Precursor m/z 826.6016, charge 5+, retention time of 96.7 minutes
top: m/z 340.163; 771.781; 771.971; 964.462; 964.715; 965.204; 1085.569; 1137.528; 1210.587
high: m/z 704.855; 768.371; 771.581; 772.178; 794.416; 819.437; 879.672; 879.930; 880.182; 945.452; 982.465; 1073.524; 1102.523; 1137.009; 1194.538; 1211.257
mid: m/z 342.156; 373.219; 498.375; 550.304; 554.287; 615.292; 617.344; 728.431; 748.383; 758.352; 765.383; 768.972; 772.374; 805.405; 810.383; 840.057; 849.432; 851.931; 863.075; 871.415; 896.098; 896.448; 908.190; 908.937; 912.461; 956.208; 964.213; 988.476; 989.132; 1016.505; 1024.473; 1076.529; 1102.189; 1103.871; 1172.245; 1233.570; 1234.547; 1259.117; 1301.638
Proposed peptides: {"FQPQNPLSGAQQFVAKDPQDDDDLKLC(+57.02)SHTMMLPTR": 0.90}
Chemical formula: C177H278N50O58S3
Theoretical neutral mass: 4127.9503 Da
Precursor mass error: +5.2 ppm
Matched intensity: 19%
Backbone bonds with an ion: 16 of 35
Protein: Transcriptional adapter 1 (TADA1, Q96BN2)
Neutral mass: 4127.972 Da
Residues the ladder does not order: F1-N5, P6-L7, G9-F13, A15-K16, P18-Q19, L24-L26, S28-H29, M32-L33, P34-R36
Explained peaks:
373.219 y3
615.292 b5
617.344 y5
748.383 y6
758.352 y19^3
794.416 y13^2
849.432 y7
851.931 y14^2
863.075 y22^3
896.098 y23^3
912.461 b8
1024.473 y17^2
1073.524 y9
1102.189 y29^3
1102.523 y29^3 isotope
1137.009 y19^2
1172.245 y31^3
1194.538 y20^2
1233.570 y10

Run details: Species of origin: Homo sapiens. Sample conditions: treatment: SP1 motif DNA; method: label-free; reduction/alkylation: DTT and iodoacetamide. enzyme=trypsin. Fragmentation by HCD.